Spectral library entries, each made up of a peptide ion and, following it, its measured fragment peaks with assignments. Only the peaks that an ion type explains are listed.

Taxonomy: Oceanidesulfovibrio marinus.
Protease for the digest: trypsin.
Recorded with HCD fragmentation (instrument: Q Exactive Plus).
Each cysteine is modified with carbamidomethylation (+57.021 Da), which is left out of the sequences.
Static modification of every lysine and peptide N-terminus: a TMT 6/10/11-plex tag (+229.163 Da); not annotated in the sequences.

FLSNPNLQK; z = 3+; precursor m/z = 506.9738
120.081 221 Imm-F
184.108 69 int. NP-28
212.103 420 int. NP
230.170 379 intact tag
244.157 55 y2-17^2
309.211 38 y3^2
325.186 251 int. PNL
376.275 999 y1
377.238 192 b1
406.247 56 y5-17^2
414.761 78 y5^2
486.325 65 y2-18
487.306 218 y2-17
490.321 226 b2
504.333 630 y2
559.345 270 b3-18
577.353 256 b3
617.417 292 y3
663.401 115 a4
673.386 125 b4-18
691.396 840 b4
714.435 68 y4-17
731.460 53 y4
811.483 35 y5-17
902.491 111 b6
Probability: 99%

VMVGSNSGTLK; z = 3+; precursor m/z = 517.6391
104.053 73 Imm-M
230.170 485 intact tag
315.212 85 y4-18^2
329.237 84 b1
358.728 47 y5-18^2
376.275 999 y1
460.278 213 b2
489.359 378 y2
559.348 165 b3
590.406 126 y3
616.368 180 b4
629.417 107 y4-18
647.427 121 y4
685.390 69 b5-18
703.399 125 b5
716.449 52 y5-18
817.442 108 b6
Probability: 99%